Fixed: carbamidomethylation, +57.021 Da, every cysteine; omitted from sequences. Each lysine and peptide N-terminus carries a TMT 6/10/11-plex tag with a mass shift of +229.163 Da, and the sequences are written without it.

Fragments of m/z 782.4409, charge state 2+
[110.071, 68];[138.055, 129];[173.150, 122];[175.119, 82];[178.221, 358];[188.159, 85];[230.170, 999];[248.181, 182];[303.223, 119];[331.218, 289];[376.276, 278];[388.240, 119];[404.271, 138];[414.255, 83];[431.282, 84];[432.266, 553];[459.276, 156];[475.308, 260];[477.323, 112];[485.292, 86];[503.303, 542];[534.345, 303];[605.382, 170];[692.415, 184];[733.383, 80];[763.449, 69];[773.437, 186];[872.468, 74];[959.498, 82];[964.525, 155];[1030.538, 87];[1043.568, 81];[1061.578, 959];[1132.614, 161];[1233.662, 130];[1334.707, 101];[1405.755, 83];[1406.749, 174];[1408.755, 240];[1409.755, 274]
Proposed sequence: TTAPGGSASAGTK (very high)
PTMs: only the fixed ones
Formula: C60[13C]8H116N16[15N]2O23
Monoisotopic mass: 1562.8670 Da
Precursor mass error: +0.2 ppm
Intensity explained: 72%
Bonds covered: 10 of 12
Order not shown by the fragments: G5-S7
Ion assignments: tag ion = 230.170 | a1 = 303.223 | b1 = 331.218 | y1 = 376.276 | a2 = 404.271 | b2-H2O = 414.255 | b2 = 432.266 | a3 = 475.308 | y2 = 477.323 | b3-H2O = 485.292 | b3 = 503.303 | y3 = 534.345 | y4 = 605.382 | y5 = 692.415 | y6 = 763.449 | parent-H2O++ = 773.437 | b8 = 872.468 | b9 = 959.498 | y9 = 964.525 | b10 = 1030.538 | y10-H2O = 1043.568 | y10 = 1061.578 | y11 = 1132.614 | y12 = 1233.662

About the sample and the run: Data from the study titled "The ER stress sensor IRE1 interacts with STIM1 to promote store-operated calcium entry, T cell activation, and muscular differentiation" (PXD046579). The biological source of the sample is Mus musculus. The sample: strain: mouse embryonic fibroblasts; material: cells; medium: 25 mM glucose medium; extract: Fe-NTA phosphopeptide enrichment; mixed genotypes: IRE1 knockout and IRE1 knockout with IRE1-HA re-expression. Digestion was done with trypsin. Acquired on Orbitrap Fusion Lumos with HCD.